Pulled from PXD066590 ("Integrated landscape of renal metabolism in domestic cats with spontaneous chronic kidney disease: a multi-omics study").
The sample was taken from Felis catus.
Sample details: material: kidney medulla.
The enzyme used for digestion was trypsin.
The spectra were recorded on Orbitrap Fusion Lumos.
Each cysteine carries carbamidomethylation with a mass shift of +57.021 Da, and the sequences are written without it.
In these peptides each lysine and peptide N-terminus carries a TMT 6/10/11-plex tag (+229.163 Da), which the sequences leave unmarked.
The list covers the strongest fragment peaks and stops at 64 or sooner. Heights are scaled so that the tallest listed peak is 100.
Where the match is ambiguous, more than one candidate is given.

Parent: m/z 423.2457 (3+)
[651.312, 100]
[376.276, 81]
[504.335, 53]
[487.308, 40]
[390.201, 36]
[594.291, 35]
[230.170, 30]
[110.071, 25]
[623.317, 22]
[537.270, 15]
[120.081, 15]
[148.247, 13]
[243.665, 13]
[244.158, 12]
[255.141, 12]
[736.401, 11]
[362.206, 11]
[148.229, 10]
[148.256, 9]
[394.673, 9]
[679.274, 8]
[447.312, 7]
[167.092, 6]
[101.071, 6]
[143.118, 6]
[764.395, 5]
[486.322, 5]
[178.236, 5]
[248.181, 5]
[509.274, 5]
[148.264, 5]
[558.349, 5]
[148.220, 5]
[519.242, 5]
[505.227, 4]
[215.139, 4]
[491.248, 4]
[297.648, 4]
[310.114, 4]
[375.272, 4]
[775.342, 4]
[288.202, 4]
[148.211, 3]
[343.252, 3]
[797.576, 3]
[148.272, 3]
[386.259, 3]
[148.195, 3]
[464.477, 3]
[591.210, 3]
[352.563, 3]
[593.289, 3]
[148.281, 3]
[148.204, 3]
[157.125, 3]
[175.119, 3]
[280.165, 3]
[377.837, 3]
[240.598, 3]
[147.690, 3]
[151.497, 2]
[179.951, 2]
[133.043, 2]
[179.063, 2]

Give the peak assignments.
376.276 y1+ +K, 504.335 y2+ +Q, 390.201 b1+ +C, 537.270 b2+ +F, 594.291 b3+ +G, 651.312 b4+ +G, 764.395 b5+ +L, 486.322 y2-H2O+, 487.308 y2-NH3+, 244.158 y2-NH3++, 362.206 a1+, 509.274 a2+, 623.317 a4+, 736.401 a5+, 101.071 imm Q, 120.081 imm F, 133.043 imm C(cam), 230.170 cleaved tag

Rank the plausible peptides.
CFGGLQK
Probability correct: 99%
Next best: n/a